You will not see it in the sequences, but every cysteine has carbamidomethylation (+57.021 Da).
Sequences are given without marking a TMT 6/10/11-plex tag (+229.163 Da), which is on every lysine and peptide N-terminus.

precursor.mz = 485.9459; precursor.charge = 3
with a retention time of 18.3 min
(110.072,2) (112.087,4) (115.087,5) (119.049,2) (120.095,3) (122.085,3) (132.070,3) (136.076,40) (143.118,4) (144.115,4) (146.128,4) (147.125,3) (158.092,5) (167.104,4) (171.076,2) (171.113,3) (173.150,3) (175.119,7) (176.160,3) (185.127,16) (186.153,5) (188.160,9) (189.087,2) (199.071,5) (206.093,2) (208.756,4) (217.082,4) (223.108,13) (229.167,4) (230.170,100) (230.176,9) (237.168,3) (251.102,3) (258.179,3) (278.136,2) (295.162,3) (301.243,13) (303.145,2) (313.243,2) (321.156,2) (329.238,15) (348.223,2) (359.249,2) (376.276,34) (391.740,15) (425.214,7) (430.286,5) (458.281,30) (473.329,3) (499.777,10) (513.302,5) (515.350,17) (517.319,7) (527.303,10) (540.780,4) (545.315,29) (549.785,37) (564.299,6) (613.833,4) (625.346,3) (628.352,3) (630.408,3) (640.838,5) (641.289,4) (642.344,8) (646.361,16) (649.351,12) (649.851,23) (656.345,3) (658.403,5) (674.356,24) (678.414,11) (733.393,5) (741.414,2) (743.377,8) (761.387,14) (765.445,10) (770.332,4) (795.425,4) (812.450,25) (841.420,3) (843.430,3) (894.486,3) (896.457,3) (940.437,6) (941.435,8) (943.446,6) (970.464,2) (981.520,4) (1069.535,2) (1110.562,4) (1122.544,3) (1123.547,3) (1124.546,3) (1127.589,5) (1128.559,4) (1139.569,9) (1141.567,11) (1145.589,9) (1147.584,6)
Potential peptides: {"VESESYRK": "very strong, 99%"}
Modified residues: only the fixed ones; Formula: C58[13C]8H108N14[15N]2O20; Calculated mass: 1454.8135 Da; Bond coverage: 6 of 7; From protein: Enolase-phosphatase E1 (ENOPH1, Q9UHY7); Protein positions: 188-195; Taxon: Homo sapiens; Precursor neutral mass: 1454.816 Da
Interpreted peaks: 112.087 = immonium R-NH3; 136.076 = immonium Y; 230.170 = tag ion; 258.179 = y_2-NH3++; 301.243 = a_1; 329.238 = b_1; 348.223 = y_3++; 359.249 = y_1-NH3; 376.276 = y_1; 391.740 = y_4++; 430.286 = a_2; 458.281 = b_2; 499.777 = y_6++; 515.350 = y_2-NH3; 517.319 = a_3; 527.303 = b_3-H2O; 540.780 = b_7++; 545.315 = b_3; 564.299 = y_7++; 646.361 = a_4; 656.345 = b_4-H2O; 674.356 = b_4; 678.414 = y_3-NH3; 733.393 = a_5; 743.377 = b_5-H2O; 761.387 = b_5; 765.445 = y_4-NH3; 894.486 = y_5-NH3; 981.520 = y_6-NH3; 1110.562 = y_7-NH3; 1127.589 = y_7

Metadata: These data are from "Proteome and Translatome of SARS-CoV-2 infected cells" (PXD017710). Sample organism: Homo sapiens. Recorded for this sample: run type: fraction series; material: cells; fraction: 3. Cleaved with trypsin. Recorded with HCD fragmentation (instrument: Q Exactive HF).